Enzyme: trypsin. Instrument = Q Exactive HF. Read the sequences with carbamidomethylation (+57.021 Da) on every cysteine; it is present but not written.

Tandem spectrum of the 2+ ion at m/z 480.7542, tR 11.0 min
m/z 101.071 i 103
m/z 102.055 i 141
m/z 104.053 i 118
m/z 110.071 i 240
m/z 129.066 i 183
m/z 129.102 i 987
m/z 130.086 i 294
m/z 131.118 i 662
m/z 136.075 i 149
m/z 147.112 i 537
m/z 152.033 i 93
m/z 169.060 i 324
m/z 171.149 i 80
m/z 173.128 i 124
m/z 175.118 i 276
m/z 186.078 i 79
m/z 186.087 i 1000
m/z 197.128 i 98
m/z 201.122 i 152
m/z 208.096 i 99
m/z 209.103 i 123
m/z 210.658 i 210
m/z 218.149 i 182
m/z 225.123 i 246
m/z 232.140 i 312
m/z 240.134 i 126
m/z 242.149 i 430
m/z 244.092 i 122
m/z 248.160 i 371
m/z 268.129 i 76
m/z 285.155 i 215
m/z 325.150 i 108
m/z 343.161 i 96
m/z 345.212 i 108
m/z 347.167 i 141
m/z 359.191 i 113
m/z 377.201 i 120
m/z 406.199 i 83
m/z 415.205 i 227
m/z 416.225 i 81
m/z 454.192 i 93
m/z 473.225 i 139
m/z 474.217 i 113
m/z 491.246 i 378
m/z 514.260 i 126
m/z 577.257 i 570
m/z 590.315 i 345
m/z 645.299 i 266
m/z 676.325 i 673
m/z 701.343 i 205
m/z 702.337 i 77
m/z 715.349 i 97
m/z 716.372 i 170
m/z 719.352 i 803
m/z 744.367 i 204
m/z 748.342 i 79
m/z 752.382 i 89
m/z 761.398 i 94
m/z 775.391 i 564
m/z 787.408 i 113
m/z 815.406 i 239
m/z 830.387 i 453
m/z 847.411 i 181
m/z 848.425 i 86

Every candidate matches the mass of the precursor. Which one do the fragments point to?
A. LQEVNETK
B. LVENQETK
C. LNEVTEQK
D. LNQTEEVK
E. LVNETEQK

Option A, LQEVNETK. Matched b and y fragment ions: 8 for A, 5 for B, 2 for C, 2 for D and 3 for E.

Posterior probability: 0.99
Annotated peaks:
- 101.071: imm. Q
- 102.055: imm. E
- 129.102: y1-18
- 130.086: y1-17
- 147.112: y1
- 225.123: b2-17
- 242.149: b2
- 248.160: y2
- 325.150: internal EVN-18
- 343.161: internal EVN
- 359.191: y3-18
- 377.201: y3
- 415.205: y7-18^2
- 474.217: y4-17
- 491.246: y4
- 590.315: y5
- 701.343: y6-18
- 702.337: y6-17
- 719.352: y6
- 830.387: y7-17
- 847.411: y7
Likely also present: GQVVTEDGR (2+), giving y1 175.118, b2 186.087, y2 232.140, b3 285.155, y3 347.167, y5 577.257, y6 676.325, y7 775.391